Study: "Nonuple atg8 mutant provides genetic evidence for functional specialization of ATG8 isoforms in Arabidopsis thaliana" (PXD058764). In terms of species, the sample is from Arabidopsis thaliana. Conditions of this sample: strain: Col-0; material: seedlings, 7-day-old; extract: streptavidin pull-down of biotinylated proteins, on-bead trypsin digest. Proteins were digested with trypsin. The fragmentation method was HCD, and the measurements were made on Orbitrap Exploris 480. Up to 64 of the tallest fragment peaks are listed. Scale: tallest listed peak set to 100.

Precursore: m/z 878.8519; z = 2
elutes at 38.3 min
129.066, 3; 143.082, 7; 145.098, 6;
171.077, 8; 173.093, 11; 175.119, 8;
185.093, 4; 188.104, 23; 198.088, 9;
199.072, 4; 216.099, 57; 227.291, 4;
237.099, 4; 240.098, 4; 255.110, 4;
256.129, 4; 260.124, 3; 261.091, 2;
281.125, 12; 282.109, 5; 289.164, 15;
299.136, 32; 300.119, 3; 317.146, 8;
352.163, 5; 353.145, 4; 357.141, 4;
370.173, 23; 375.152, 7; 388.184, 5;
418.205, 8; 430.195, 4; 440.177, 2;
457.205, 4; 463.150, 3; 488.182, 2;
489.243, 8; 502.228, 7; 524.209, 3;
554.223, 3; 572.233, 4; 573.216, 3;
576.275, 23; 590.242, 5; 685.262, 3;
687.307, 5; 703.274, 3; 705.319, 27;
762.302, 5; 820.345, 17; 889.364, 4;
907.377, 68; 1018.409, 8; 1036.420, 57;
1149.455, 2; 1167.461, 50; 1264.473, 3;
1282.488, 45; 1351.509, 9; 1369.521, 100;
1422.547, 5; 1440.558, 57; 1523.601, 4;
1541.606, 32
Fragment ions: 175.119 y1, 289.164 y2, 418.205 y3, 489.243 y4, 576.275 y5, 705.319 y6, 820.345 y7, 907.377 y8, 1036.420 y9, 1167.461 y10, 1282.488 y11, 1369.521 y12, 685.262 y12++, 1440.558 y13, 1541.606 y14, 216.099 b2, 317.146 b3, 388.184 b4, 590.242 b6, 687.307 y6-H2O, 889.364 y8-H2O, 1018.409 y9-H2O, 1149.455 y10-H2O, 1264.473 y11-H2O, 1351.509 y12-H2O, 1422.547 y13-H2O, 1523.601 y14-H2O, 762.302 y14-H2O++, 198.088 b2-H2O, 199.072 b2-NH3, 299.136 b3-H2O, 300.119 b3-NH3, 370.173 b4-H2O, 457.205 b5-H2O, 572.233 b6-H2O, 573.216 b6-NH3, 703.274 b7-H2O, 188.104 a2, 145.098 internal-TA-CO, 173.093 internal-TA, 260.124 internal-TAS, 261.091 internal-ME, 375.152 internal-TASD, 463.150 internal-SDME
Hits: {"NTTASDMESDESAENR": 0.99}
PTMs: none
Theoretical neutral mass: 1755.6854 Da
Share of listed intensity explained: 89%
Backbone bonds with an ion: 14 of 15
Order not shown by the fragments: N1-T2